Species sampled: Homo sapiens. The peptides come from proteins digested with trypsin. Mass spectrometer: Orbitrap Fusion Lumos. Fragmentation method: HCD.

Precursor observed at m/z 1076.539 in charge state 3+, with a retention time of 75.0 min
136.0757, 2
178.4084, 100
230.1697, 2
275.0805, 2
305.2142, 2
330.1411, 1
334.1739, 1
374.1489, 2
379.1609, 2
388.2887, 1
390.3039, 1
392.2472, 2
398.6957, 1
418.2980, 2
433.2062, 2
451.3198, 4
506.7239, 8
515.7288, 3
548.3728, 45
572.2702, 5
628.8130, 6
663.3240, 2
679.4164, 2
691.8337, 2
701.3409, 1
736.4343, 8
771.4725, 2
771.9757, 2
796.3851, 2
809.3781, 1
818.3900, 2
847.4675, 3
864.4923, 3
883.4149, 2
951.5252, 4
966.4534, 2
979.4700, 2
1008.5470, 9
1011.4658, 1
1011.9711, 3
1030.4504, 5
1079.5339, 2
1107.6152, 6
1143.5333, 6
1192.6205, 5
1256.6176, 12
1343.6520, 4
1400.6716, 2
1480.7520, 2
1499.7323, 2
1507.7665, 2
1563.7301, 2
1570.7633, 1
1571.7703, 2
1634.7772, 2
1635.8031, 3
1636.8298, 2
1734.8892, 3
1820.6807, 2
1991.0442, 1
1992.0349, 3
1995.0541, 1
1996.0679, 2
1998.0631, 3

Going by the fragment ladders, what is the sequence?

The precursor at m/z 1076.539, charge 3+, has a neutral mass of 3226.595 Da.

From the C-terminus, the y series, with water plus one proton (19.018) as its origin:
y1 451.3198: +432.3020 = K(+304.21)
y2 548.3728: +97.0530 = P
y3 679.4164: +131.0436 = M
y4 736.4343: +57.0179 = G
y5 864.4923: +128.0580 = Q
y6 951.5252: +87.0329 = S
y7 1008.5470: +57.0218 = G
y8 1107.6152: +99.0682 = V
y 1480.7520: +373.1368 = a stretch of undetermined residues
From the final y ion to the full peptide (MH+): 1746.85 = a stretch of undetermined residues

b-ion series, N-terminus onward, starting at 1.007 (a proton):
b1 392.2472: +391.2399 = S with the terminal +304.21
b 796.3851: +404.1379 = a stretch of undetermined residues
b 883.4149: +87.0298 = S
b 1030.4504: +147.0355 = M(+15.99)
b 1143.5333: +113.0829 = L/I
b 1256.6176: +113.0843 = L/I
b 1343.6520: +87.0344 = S
b 1400.6716: +57.0196 = G
b 1563.7301: +163.0585 = Y
b 1634.7772: +71.0471 = A

Given the precursor mass, the b ion at 1634.7772 and the y ion at 1480.7520 break bonds that are 113.08 apart: L/I

These steps get as far as (+304.21)-S<gap 404.1379>SM(+15.99)LLSGYAL<gap 373.1368>VGSQGMPK(+304.21), leaving the gaps open. L = Leu or Ile.

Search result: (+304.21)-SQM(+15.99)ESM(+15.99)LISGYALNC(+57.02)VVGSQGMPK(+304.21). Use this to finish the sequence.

404.1379: QM(+15.99)E, 404.137 by calculation
373.1368: NC(+57.02)V, 373.142 by calculation
Its calculated mass is 3226.599 Da, and the precursor gives 3226.595.

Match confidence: 0.99
Interpreted peaks:
136.0757 → Imm-Y
305.2142 → whole tag
330.1411 → int. GSQG
374.1489 → int. NC(+57.02)V
379.1609 → int. SGYA
392.2472 → b(1)
451.3198 → y(1)
548.3728 → y(2)
679.4164 → y(3)
736.4343 → y(4)
796.3851 → b(4)
847.4675 → y(5)-NH3
864.4923 → y(5)
883.4149 → b(5)
951.5252 → y(6)
966.4534 → b(6)-CH4SO
1008.5470 → y(7)
1030.4504 → b(6)
1079.5339 → b(7)-CH4SO
1107.6152 → y(8)
1143.5333 → b(7)
1192.6205 → b(8)-CH4SO
1256.6176 → b(8)
1343.6520 → b(9)
1400.6716 → b(10)
1480.7520 → y(11)
1499.7323 → b(11)-CH4SO
1563.7301 → b(11)
1634.7772 → b(12)